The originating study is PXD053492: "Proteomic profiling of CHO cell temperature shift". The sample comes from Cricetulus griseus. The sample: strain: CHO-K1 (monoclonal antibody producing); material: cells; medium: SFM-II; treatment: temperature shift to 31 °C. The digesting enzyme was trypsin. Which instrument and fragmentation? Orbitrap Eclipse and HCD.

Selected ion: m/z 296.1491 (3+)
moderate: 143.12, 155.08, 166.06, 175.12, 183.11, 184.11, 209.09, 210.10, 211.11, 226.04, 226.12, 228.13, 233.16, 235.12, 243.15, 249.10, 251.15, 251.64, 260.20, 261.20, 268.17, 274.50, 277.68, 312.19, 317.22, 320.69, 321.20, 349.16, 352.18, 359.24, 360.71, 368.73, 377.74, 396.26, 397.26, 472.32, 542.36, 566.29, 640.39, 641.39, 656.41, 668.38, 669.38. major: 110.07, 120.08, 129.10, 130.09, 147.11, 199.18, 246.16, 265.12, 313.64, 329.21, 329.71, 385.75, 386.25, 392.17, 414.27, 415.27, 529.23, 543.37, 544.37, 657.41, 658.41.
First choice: LFPHC[Carbamidomethyl]GR [firm]
Mods: carbamidomethylation on C5
Mass error: -2.8 ppm
Explained intensity: 21%
Protein match: V-type proton ATPase subunit (Atp6v0d1, G3HZM3)
Location: 240-246
Species: Cricetulus griseus
Neutral mass: 885.425 Da
Stretches of unproven order: L1-F2, C5-G6
Interpreted peaks:
110.07 → imm. H
120.08 → imm. F
175.12 → y1
233.16 → a2
243.15 → b2-H2O
265.12 → y4 2+
313.64 → y5 2+
392.17 → y3
529.23 → y4
Probably mixed in: ILNKPGLK (3+, m/z 294.86): y1 147.11, y2 260.20, y3 317.22, y4 414.27, y5 542.36, y6 656.41